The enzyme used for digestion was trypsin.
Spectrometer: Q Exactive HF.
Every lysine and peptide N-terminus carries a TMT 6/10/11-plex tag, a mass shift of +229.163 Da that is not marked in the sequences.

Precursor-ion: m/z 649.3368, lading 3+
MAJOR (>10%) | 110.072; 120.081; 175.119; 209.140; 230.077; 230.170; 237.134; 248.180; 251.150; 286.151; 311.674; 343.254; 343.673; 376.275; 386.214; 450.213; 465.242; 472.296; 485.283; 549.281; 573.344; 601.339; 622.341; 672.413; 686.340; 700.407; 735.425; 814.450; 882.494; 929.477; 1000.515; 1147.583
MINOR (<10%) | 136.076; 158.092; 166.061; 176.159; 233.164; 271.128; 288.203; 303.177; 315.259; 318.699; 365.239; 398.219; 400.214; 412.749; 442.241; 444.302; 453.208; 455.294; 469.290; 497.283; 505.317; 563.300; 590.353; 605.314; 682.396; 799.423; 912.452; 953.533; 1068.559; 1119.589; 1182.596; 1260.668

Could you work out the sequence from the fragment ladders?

For precursor m/z 649.3368 and charge 3+: neutral mass 1944.989 Da.

y fragments, read from the C-terminus, starting with one water and one proton (19.018):
y1 175.119: +156.101 = R
y2 303.177: +128.058 = Q
y3 450.213: +147.036 = M(+15.99)
y4 549.281: +99.068 = V
y5 686.340: +137.059 = H
y6 799.423: +113.083 = L/I
From the last y ion to the whole peptide (MH+): 1146.57 = a gap of unknown composition

Start at 1.007 (a proton) and follow the b series from the N-terminus:
b1 343.254: +342.247 = L/I with the terminal +229.16
b2 472.296: +129.042 = E
b3 601.339: +129.043 = E
b4 700.407: +99.068 = V
b5 814.450: +114.043 = N
b6 929.477: +115.027 = D
b7 1000.515: +71.038 = A
b8 1147.583: +147.068 = F
b9 1260.668: +113.085 = L/I

The match is the peptide LEEVNDAFLHVM(ox)QR. Its calculated mass is 1944.993 Da. The mass differences alone cannot distinguish L from I.

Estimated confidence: 99%
Assigned peaks: 110.072 = imm H, 120.081 = imm F, 158.092 = y1-NH3, 175.119 = y1, 209.140 = int. HV-CO, 230.077 = int. ND, 230.170 = tag ion, 237.134 = int. HV, 251.150 = int. LH, 286.151 = y2-NH3, 303.177 = y2, 311.674 = y5-CH4SO^2, 315.259 = a1, 343.254 = b1, 343.673 = y5^2, 386.214 = y3-CH4SO, 398.219 = int. FLH, 400.214 = y6^2, 444.302 = a2, 450.213 = y3, 472.296 = b2, 485.283 = y4-CH4SO, 497.283 = int. FLHV, 549.281 = y4, 573.344 = a3, 601.339 = b3, 622.341 = y5-CH4SO, 672.413 = a4, 682.396 = b4-H2O, 686.340 = y5, 700.407 = b4, 735.425 = y6-CH4SO, 799.423 = y6, 814.450 = b5, 882.494 = y7-CH4SO, 912.452 = b6-NH3, 929.477 = b6, 953.533 = y8-CH4SO, 1000.515 = b7, 1068.559 = y9-CH4SO, 1119.589 = a8, 1147.583 = b8, 1182.596 = y10-CH4SO, 1260.668 = b9